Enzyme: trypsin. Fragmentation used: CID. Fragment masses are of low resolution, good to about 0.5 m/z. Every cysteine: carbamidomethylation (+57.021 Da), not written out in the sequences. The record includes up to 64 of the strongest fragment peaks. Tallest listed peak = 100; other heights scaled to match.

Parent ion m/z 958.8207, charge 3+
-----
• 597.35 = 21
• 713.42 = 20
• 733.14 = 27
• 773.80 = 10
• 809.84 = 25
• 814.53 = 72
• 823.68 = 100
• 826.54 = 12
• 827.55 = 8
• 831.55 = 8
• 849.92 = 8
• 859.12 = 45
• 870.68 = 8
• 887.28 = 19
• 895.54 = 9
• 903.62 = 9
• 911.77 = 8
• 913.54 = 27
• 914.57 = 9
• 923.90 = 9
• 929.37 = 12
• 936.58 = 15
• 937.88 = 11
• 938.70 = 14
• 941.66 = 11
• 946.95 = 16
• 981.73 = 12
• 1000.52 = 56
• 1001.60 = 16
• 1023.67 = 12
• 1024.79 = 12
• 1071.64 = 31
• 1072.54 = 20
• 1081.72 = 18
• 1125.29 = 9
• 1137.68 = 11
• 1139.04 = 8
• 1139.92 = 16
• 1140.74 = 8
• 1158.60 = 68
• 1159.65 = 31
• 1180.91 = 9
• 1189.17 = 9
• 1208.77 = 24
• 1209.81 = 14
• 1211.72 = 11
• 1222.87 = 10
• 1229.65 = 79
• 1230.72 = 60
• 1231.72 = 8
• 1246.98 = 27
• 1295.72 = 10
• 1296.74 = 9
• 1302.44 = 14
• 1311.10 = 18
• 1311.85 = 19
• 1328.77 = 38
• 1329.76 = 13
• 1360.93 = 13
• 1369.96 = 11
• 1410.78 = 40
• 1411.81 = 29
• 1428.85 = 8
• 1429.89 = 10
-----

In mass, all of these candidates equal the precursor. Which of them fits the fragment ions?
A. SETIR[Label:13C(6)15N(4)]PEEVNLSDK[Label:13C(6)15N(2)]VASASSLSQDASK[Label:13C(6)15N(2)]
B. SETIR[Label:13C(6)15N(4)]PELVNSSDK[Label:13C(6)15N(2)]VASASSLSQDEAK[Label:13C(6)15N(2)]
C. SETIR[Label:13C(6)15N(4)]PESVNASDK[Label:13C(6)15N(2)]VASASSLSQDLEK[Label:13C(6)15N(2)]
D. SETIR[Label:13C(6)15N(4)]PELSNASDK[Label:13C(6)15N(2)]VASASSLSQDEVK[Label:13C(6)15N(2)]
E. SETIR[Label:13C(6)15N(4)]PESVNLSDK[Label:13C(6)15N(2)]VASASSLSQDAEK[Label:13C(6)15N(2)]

The peptide is SETIR[Label:13C(6)15N(4)]PELSNASDK[Label:13C(6)15N(2)]VASASSLSQDEVK[Label:13C(6)15N(2)] (D). Counting the matched b and y ions gives 9 for A, 8 for B, 8 for C, 30 for D and 8 for E.

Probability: 99%
Peaks accounted for:
823.68 → b(15)(2+)
1229.65 → y(12)
814.53 → b(15)-H2O(2+)
1158.60 → y(11)
1230.72 → y(12) isotope
1000.52 → y(9)
859.12 → b(16)(2+)
1410.78 → b(13)
1328.77 → y(13)
1071.64 → y(10)
1159.65 → y(11) isotope
1411.81 → b(13) isotope
913.54 → y(8)
1246.98 → b(24)(2+)
733.14 → y(14)(2+)
1208.77 → b(11)
597.35 → b(5)
713.42 → y(6)
1072.54 → y(10) isotope
1081.72 → b(21)(2+)
1139.92 → y(22)(2+)
1001.60 → y(9) isotope
936.58 → b(8)
1209.81 → b(11) isotope
1360.93 → b(26)(2+)
826.54 → y(7)
1023.67 → b(9)
981.73 → b(19)(2+)
1137.68 → b(10)
1222.87 → y(23)(2+)
1295.72 → b(12)
1296.74 → b(12) isotope
1189.17 → b(23)(2+)
1125.29 → b(22)(2+)
895.54 → y(8)-H2O
914.57 → y(8) isotope
827.55 → y(7) isotope